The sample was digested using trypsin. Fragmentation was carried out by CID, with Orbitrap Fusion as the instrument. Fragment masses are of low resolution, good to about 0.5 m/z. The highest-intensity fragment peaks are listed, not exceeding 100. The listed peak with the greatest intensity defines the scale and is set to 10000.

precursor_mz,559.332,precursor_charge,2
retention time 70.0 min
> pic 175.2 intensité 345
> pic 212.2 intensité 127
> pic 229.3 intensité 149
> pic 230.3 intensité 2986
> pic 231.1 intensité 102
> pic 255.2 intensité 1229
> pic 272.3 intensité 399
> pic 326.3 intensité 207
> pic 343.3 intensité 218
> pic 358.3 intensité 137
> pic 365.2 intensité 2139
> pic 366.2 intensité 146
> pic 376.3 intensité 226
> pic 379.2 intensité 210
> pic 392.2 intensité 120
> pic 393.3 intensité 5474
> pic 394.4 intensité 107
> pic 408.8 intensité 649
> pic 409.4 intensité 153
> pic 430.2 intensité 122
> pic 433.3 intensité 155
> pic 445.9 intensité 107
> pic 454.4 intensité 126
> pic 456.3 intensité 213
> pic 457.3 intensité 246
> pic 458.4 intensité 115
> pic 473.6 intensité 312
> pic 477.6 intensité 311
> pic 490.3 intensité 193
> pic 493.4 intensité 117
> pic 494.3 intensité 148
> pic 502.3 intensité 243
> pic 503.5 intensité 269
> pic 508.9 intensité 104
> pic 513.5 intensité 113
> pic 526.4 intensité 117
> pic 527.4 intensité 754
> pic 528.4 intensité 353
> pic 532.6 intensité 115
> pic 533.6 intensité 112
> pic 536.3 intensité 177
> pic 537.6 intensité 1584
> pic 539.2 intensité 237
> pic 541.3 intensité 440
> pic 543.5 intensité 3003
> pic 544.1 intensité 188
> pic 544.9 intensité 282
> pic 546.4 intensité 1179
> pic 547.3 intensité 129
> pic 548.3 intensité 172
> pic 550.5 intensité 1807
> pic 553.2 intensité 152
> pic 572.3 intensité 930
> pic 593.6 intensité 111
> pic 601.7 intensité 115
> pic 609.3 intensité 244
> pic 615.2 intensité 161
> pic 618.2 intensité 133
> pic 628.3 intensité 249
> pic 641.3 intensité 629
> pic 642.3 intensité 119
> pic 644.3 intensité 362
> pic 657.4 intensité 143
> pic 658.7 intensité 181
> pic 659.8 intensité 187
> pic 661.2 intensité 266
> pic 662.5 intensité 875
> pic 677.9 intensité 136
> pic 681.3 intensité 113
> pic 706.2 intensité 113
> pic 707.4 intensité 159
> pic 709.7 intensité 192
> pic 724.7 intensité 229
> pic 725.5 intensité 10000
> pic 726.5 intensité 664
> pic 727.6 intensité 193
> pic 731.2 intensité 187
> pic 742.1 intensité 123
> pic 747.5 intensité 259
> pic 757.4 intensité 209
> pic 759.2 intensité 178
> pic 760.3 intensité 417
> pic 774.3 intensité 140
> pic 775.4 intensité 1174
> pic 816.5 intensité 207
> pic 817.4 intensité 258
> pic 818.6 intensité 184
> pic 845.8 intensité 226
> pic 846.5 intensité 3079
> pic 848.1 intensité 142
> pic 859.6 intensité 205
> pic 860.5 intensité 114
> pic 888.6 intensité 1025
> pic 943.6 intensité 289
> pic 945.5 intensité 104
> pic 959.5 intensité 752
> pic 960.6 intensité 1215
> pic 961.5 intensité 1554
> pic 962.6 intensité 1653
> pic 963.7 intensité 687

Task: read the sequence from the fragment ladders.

The 2+ precursor ion, m/z 559.332, has neutral mass 1116.649 Da.

We read the y series from the C-terminus, starting from water plus a proton (19.018):
y1 175.2: +156.2 = R
y2 272.3: +97.1 = P
y3 343.3: +71.0 = A
y4 456.3: +113.0 = L/I
y6 628.3: +172.0 = perhaps A + T, or D + G (order unknown)
y7 725.5: +97.2 = P
Interval from the last y ion to the full peptide (MH+): 392.2 = Y with the terminal +229.16

b ions read from the N-terminal end; the starting point is a proton (1.007):
b1 393.3: +392.3 = Y with the terminal +229.16
b(n) 662.5: +269.2 = perhaps L/I + R (order unknown)
b(n) 775.4: +112.9 = L/I
b(n) 846.5: +71.1 = A
b(n) 943.6: +97.1 = P
Interval from the last b ion to the full peptide (MH+ less H2O): 156.0 = R

Sequence with mass gaps: [+229.1629]-YP[172.0]LAPR. Mass does not tell L from I, so L stands for either.

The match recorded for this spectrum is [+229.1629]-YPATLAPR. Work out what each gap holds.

172.0: AT, 172.085 by calculation
Peptide mass: 1116.649 Da (calculated).

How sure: 99%
Ions assigned: {"y7": 725.5, "b1": 393.3, "b6": 846.5, "b3-H2O": 543.5, "a1": 365.2, "precursor-H2O²⁺": 550.5, "y2-NH3": 255.2, "b5": 775.4, "b4": 662.5, "y7 M+1": 726.5, "y2": 272.3, "b4-H2O": 644.3, "y1": 175.2, "b7": 943.6, "a5": 747.5, "y6": 628.3, "y3": 343.3, "y4": 456.3, "b5-H2O": 757.4, "y3-NH3": 326.3, "b1 M+1": 394.4}